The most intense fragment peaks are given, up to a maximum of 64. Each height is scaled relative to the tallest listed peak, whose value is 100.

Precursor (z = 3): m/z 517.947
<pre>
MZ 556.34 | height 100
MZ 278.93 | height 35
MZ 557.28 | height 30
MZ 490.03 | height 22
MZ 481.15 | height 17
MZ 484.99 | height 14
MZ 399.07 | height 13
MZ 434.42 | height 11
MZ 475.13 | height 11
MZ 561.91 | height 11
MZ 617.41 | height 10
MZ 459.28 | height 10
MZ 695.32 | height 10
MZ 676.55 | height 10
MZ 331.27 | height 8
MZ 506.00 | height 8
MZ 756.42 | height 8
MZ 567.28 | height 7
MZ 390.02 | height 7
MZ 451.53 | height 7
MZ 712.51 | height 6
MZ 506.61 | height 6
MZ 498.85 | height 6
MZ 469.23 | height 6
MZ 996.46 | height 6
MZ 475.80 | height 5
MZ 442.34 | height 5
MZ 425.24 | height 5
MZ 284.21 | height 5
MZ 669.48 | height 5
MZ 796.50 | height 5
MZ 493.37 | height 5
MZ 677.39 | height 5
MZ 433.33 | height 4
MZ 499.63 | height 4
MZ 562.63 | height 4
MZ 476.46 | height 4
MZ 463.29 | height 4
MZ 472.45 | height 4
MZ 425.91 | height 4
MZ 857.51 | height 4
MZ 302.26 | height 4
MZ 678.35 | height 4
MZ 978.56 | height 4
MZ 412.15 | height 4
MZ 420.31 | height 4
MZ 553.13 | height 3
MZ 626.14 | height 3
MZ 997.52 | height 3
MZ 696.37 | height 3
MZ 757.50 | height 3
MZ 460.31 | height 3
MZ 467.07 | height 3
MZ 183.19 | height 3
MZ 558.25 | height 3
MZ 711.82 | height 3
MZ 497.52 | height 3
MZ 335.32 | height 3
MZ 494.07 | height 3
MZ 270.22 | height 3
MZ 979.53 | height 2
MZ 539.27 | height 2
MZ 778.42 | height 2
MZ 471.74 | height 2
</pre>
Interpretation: (+42.01)-SATQHKTSLPQGVR [0.99]
Intensity explained: 63%
Bond coverage: 11 of 13
Protein: Galectin (Lgals7, Q9CRB1)
Residues: 2-15
Taxon: Mus musculus
Precursor neutral mass: 1550.819 Da
What each peak is:
mz,ion
331.27,y3
459.28,y4
556.34,y5
278.93,y5²⁺
669.48,y6
756.42,y7
857.51,y8
493.37,y9²⁺
561.91,y10²⁺
676.55,y12²⁺
475.13,y13³⁺
302.26,b3
567.28,b5
695.32,b6
796.50,b7
399.07,b7²⁺
996.46,b9
498.85,b9²⁺
412.15,b4-H2O
778.42,b7-H2O
490.03,b9-H2O²⁺
460.31,y4 M+1
557.28,y5 M+1
696.37,b6 M+1
757.50,y7 M+1
997.52,b9 M+1

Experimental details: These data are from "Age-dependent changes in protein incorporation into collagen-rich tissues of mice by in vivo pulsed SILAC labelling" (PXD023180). Sample source (organism): Mus musculus. The sample: treatment: pulsed SILAC heavy lysine diet. Proteolysis was carried out with trypsin. Fragmentation was carried out by CID. The fragment scans are low resolution (about ±0.5 m/z).